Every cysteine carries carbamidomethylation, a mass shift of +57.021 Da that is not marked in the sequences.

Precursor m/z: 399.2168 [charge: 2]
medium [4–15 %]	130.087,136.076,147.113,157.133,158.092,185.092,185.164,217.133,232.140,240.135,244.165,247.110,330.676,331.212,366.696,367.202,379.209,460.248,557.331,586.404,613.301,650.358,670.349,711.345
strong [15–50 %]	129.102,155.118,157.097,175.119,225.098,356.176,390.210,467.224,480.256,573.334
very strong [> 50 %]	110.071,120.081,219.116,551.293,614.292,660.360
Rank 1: HTLDVGR - 0.60 or none of these - 0.40
Annotated peaks: 110.071 -> Imm-H; 660.360 -> y(6)+; 467.224 -> b(4)+; 175.119 -> y(1)+; 390.210 -> precursor-H2O++; 232.140 -> y(2)+; 331.212 -> y(3)+; 158.092 -> y(1)-NH3+
Likely also present: M(ox)VATFGR (2+), giving 247.110 -> b(2)+; 379.209 -> y(3)+; 480.256 -> y(4)+; 551.293 -> y(5)+; 650.358 -> y(6)+

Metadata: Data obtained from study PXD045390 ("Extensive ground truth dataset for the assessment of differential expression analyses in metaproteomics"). The proteins underwent trypsin digestion. Instrument used: Orbitrap Exploris 480. Fragmentation used: HCD.